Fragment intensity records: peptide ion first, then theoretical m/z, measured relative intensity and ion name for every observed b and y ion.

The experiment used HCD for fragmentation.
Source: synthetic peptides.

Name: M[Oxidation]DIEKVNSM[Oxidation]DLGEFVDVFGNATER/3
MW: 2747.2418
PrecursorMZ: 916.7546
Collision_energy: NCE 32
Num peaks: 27
175.119 28 y_1
263.070 34 b_2
304.162 8 y_2
376.154 44 b_3
405.209 13 y_3
476.246 10 y_4
505.196 16 b_4
540.739 4 b_9^2
590.289 14 y_5
598.252 37 b_10^2
633.291 4 b_5
647.311 81 y_6
683.305 8 b_12^2
732.360 22 b_6
747.826 12 b_13^2
794.379 98 y_7
821.360 8 b_14^2
846.403 13 b_7
893.448 43 y_8
933.435 14 b_8
1008.474 100 y_9
1107.543 45 y_10
1195.497 9 b_10
1254.611 28 y_11
1308.581 5 b_11
1440.675 22 y_13
1494.645 4 b_13

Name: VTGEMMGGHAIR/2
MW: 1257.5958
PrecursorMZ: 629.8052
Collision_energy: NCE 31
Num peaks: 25
175.119 19 y_1
201.123 45 b_2
258.145 4 b_3
288.203 10 y_2
305.675 2 y_6^2
359.240 14 y_3
371.195 7 y_7^2
387.187 25 b_4
436.715 18 y_8^2
496.299 12 y_4
501.236 6 y_9^2
518.228 8 b_5
529.747 48 y_10^2
553.320 18 y_5
580.271 64 y_11^2
610.342 100 y_6
649.268 3 b_6
741.382 81 y_7
872.423 66 y_8
900.370 3 b_9
971.407 3 b_10
1001.466 11 y_9
1058.487 75 y_10
1084.491 3 b_11
1159.535 15 y_11

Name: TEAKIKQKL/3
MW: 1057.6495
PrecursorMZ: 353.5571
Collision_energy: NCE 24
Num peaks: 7
132.102 6 y_1
231.098 15 b_2
379.268 8 y_6^2
414.787 100 y_7^2
464.285 7 b_8^2
479.308 49 y_8^2
629.434 11 y_5

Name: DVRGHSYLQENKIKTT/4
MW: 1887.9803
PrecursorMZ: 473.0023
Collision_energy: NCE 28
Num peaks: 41
120.066 68 y_1
175.108 1 y_3^2
215.103 3 b_2
221.113 26 y_2
231.650 3 y_4^2
283.146 88 b_5^2
295.697 13 y_5^2
326.662 48 b_6^2
349.208 22 y_3
352.719 62 y_6^2
371.204 5 b_3
408.193 47 b_7^2
413.231 5 y_10^3
417.240 3 y_7^2
428.225 11 b_4
442.242 15 y_11^3
462.292 40 y_4
464.735 100 b_8^2
476.572 2 b_12^3
481.269 12 y_8^2
506.935 2 y_13^3
514.267 7 b_13^3
528.765 63 b_9^2
537.811 46 y_9^2
556.965 39 b_14^3
558.969 8 y_14^3
565.284 39 b_5
590.387 16 y_5
590.648 45 b_15^3
593.286 61 b_10^2
619.343 17 y_10^2
650.307 9 b_11^2
652.316 10 b_6
662.859 29 y_11^2
704.430 7 y_6
714.355 7 b_12^2
770.897 11 b_13^2
815.379 9 b_7
833.473 6 y_7
928.464 9 b_8
961.531 2 y_8

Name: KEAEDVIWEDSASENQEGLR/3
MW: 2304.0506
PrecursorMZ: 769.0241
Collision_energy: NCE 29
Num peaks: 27
175.119 31 y_1
258.145 3 b_2
288.203 6 y_2
329.182 3 b_3
345.224 29 y_3
458.225 7 b_4
466.725 2 y_8^2
474.267 20 y_4
486.245 7 b_8^2
545.760 2 y_10^2
550.767 4 b_9^2
573.251 12 b_5
602.326 19 y_5
651.796 7 b_11^2
672.320 37 b_6
716.369 46 y_6
785.404 100 b_7
845.411 36 y_7
932.443 84 y_8
971.483 34 b_8
1003.480 31 y_9
1090.512 20 y_10
1100.526 9 b_9
1205.539 22 y_11
1215.553 6 b_10
1334.582 9 y_12
1373.622 3 b_12

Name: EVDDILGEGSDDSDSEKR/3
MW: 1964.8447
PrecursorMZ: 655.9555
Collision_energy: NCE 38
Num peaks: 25
175.119 71 y_1
229.118 33 b_2
303.214 70 y_2
344.145 32 b_3
361.177 14 y_6^2
418.691 16 y_7^2
432.257 10 y_3
459.172 18 b_4
476.204 14 y_8^2
519.289 83 y_4
519.720 19 y_9^2
548.231 46 y_10^2
572.256 5 b_5
612.752 10 y_11^2
634.315 34 y_5
641.263 41 y_12^2
697.805 15 y_13^2
721.348 100 y_6
836.374 73 y_7
951.401 56 y_8
1038.433 33 y_9
1095.455 92 y_10
1224.497 11 y_11
1281.519 57 y_12
1394.603 7 y_13

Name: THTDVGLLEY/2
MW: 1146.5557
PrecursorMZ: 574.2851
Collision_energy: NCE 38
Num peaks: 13
182.081 100 y_1
239.114 59 b_2
277.632 1 b_5^2
311.124 5 y_2
340.162 16 b_3
362.685 1 b_7^2
424.208 1 y_3
455.188 32 b_4
554.257 25 b_5
611.278 82 b_6
724.362 88 b_7
837.446 17 b_8
966.489 3 b_9

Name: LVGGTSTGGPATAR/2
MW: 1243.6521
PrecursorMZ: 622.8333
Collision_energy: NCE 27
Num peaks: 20
175.119 6 y_1
213.160 42 b_2
246.156 7 y_2
270.181 6 b_3
327.203 6 b_4
365.696 3 y_8^2
428.250 8 b_5
515.282 9 b_6
515.294 9 y_5
516.757 20 y_12^2
566.291 18 y_13^2
572.315 10 y_6
616.330 4 b_7
629.337 44 y_7
730.373 27 b_9
730.384 27 y_8
817.416 42 y_9
918.464 12 y_10
975.485 8 y_11
1032.507 100 y_12

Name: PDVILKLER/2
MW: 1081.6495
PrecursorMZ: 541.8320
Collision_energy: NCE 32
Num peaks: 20
175.119 23 y_1
213.087 95 b_2
273.174 1 y_4^2
304.162 8 y_2
312.155 87 b_3
329.716 3 y_5^2
386.258 8 y_6^2
417.246 22 y_3
425.239 24 b_4
435.792 43 y_7^2
493.306 23 y_8^2
538.324 6 b_5
545.341 58 y_4
658.425 100 y_5
666.419 1 b_6
771.509 70 y_6
779.503 2 b_7
870.577 37 y_7
908.545 3 b_8
985.604 43 y_8

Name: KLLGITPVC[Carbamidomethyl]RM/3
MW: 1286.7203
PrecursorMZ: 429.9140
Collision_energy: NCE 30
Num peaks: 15
150.058 1 y_1
242.186 1 b_2
283.133 1 y_4^2
306.159 1 y_2
313.715 7 b_6^2
331.659 75 y_5^2
355.270 3 b_3
382.183 7 y_6^2
412.292 17 b_4
466.190 42 y_3
525.376 60 b_5
565.258 32 y_4
626.424 18 b_6
662.311 100 y_5
763.359 2 y_6

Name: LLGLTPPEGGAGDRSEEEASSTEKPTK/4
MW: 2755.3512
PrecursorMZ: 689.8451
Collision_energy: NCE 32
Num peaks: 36
147.113 1 y_1
227.175 11 b_2
248.160 1 y_2
284.197 15 b_3
345.213 10 y_3
352.203 1 y_6^2
395.719 1 y_7^2
397.281 1 b_4
439.235 1 y_8^2
473.308 4 y_4
474.753 1 y_9^2
498.329 3 b_5
595.381 1 b_6
602.351 1 y_5
645.968 1 y_19^3
688.982 1 y_20^3
703.398 1 y_6
721.333 14 y_21^3
753.684 100 y_22^3
787.366 7 y_23^3
789.884 1 y_14^2
790.430 2 y_7
840.415 1 b_17^2
844.068 1 y_25^3
877.463 2 y_8
911.427 1 y_17^2
939.937 1 y_18^2
948.500 1 y_9
968.448 6 y_19^2
1032.969 3 y_20^2
1077.542 1 y_10
1081.496 17 y_21^2
1130.022 8 y_22^2
1180.546 1 y_23^2
1206.580 1 b_24^2
1206.585 1 y_11